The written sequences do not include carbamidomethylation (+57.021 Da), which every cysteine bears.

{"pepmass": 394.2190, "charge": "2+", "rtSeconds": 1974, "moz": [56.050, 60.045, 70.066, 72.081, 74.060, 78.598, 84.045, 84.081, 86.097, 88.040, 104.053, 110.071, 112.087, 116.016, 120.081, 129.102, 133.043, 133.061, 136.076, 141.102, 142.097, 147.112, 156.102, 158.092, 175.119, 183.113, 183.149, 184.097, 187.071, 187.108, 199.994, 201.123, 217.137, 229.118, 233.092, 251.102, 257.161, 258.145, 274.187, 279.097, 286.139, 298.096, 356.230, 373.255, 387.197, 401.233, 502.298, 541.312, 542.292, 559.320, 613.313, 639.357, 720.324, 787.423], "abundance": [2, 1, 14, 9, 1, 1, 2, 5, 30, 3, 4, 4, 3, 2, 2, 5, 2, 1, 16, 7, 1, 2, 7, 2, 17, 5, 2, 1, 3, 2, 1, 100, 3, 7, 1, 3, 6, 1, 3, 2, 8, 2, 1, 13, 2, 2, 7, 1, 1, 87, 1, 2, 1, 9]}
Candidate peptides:
1) DIGEVVR - very strong, 99%
Mass error: -0.2 ppm
Cleavages seen: 5 of 6
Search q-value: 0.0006
Fragment assignments:
mz,ion
72.081,V immonium
84.045,E-H2O immonium
86.097,L/I immonium
88.040,a1
112.087,R-NH3 immonium
158.092,y1-NH3
175.119,y1
187.071,int(GE)
201.123,a2
229.118,b2
257.161,y2-NH3
258.145,a3
274.187,y2
286.139,b3
356.230,y3-NH3
373.255,y3
502.298,y4
541.312,y5-H2O
542.292,y5-NH3
559.320,y5
613.313,b6

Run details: Organism: Schistosoma mansoni. Experimental condition: material: esophageal fragment; time: adult, 45 days after mouse infection. Protease for the digest: trypsin.